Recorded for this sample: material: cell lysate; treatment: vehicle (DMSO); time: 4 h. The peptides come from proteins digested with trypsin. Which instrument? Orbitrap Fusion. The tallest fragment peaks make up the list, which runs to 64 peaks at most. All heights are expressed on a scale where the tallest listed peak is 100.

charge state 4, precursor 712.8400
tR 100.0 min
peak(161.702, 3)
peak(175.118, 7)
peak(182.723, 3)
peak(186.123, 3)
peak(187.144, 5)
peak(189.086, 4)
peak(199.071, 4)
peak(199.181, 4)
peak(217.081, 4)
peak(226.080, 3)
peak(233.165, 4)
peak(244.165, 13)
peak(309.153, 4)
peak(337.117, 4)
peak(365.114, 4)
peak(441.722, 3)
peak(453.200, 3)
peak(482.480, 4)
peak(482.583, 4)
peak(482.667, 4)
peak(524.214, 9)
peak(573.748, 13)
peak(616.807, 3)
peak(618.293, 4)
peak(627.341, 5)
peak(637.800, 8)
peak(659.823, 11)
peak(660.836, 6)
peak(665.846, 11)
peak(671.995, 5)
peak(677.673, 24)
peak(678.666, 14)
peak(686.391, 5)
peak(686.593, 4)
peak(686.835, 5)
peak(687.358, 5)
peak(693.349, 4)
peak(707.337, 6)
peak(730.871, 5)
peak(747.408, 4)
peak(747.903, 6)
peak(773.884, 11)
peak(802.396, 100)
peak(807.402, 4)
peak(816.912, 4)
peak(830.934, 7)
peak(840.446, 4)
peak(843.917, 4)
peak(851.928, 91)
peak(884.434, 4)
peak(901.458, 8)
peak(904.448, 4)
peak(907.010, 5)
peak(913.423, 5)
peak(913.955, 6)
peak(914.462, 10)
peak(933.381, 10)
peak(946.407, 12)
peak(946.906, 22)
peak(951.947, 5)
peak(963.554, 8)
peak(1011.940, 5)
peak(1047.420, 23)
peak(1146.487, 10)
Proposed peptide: DTAKDESGENVVGSEFYNYREIAVR
Conf.: 90%
Modified residues: none
Molecular formula: C122H186N34O45
Share of listed intensity explained: 50%
Backbone bonds with an ion: 8 of 24
Protein: 1,4-alpha-glucan branching enzyme GlgB (glgB, A0AA41K7Y4)
Location: 266-290
Taxon: Enterocloster citroniae
Neutral mass: 2847.331 Da
Annotation: 175.118 [y_1], 665.846 [y_10^2+], 773.884 [y_12^2+], 802.396 [y_13^2+], 851.928 [y_14^2+], 901.458 [y_15^2+], 217.081 [b_2], 933.381 [b_9], 1047.420 [b_10], 524.214 [b_10^2+], 1146.487 [b_11], 573.748 [b_11^2+], 199.071 [b_2-H2O], 189.086 [a_2]